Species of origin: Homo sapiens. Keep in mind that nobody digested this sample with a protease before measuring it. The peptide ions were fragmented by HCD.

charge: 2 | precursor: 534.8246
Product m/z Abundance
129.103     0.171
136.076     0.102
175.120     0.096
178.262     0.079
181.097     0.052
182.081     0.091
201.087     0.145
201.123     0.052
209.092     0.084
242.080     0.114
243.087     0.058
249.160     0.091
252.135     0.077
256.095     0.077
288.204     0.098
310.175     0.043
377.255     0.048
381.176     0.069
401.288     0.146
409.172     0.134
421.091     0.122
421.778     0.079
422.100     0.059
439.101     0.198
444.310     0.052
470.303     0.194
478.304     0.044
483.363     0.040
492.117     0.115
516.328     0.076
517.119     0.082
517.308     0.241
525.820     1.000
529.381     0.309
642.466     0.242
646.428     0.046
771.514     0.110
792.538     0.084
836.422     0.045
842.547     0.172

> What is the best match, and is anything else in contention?
#1 EPAEIKIIR [99%]

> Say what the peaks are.
175.120: y1, 288.204: y2, 401.288: y3, 529.381: y4, 642.466: y5, 771.514: y6, 842.547: y7, 421.778: y7^2+, 470.303: y8^2+, 377.255: y6-H2O^2+, 209.092: b2-H2O, 409.172: b4-H2O, 525.820: parent-H2O^2+, 201.087: int(AE)

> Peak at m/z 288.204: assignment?
The signal at m/z 288.204 is annotated y2: the last 2 residues (IR), charge 1+.

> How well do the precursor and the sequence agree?
Since the calculated m/z is 534.8242, the error works out to +0.7 ppm.

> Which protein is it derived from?
Spartin (SPART, Q8N0X7), residues 9 to 17.